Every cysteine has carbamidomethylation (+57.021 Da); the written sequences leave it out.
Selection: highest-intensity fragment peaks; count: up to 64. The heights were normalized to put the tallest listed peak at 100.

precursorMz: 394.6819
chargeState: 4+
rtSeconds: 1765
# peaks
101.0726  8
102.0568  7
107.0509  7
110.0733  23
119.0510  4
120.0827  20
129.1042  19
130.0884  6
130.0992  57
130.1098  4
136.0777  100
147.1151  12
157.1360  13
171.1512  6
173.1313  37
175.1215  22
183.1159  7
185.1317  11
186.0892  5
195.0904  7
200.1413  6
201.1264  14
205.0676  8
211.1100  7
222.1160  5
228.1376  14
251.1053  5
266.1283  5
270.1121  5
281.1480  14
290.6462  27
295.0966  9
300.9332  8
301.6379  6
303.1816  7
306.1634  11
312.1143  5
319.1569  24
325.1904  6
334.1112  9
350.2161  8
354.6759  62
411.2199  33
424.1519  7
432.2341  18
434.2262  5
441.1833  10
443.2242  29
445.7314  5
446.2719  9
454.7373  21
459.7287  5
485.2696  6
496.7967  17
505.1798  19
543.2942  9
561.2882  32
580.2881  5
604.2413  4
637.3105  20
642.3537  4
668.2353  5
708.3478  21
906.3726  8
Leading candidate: M[Oxidation]GEGNYSLAGHHMR, confident
Modified residues: oxidation on M1
Formula: C64H98N22O21S2
Calculated mass: 1574.6718 Da
Mass error: +16.9 ppm
Explained intensity: 60%
Cleavages seen: 11 of 13
Ion assignments:
102.0568 immonium E
110.0733 immonium H
136.0777 immonium Y
157.1360 internal-LA-CO
173.1313 internal-SL-CO
175.1215 y1
183.1159 internal-SL-H2O
185.1317 internal-LA
195.0904 internal-GH
201.1264 internal-SL
205.0676 b2
222.1160 y3++
251.1053 internal-YS
266.1283 internal-AGH
270.1121 b3-CH4SO
290.6462 y4++
306.1634 y2
319.1569 y5++
334.1112 b3
354.6759 y6++
411.2199 y7++
443.2242 y3
445.7314 y8-H2O++
454.7373 y8++
505.1798 b5
580.2881 y4
604.2413 b6-CH4SO
637.3105 y5
668.2353 b6
708.3478 y6

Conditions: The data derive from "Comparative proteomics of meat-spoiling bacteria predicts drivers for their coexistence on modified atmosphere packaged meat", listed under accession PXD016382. Sample conditions: material: bacterial cells; medium: meat simulation medium; time: exponential growth phase. Protease for the digest: trypsin. These are HCD spectra acquired on Q Exactive HF-X.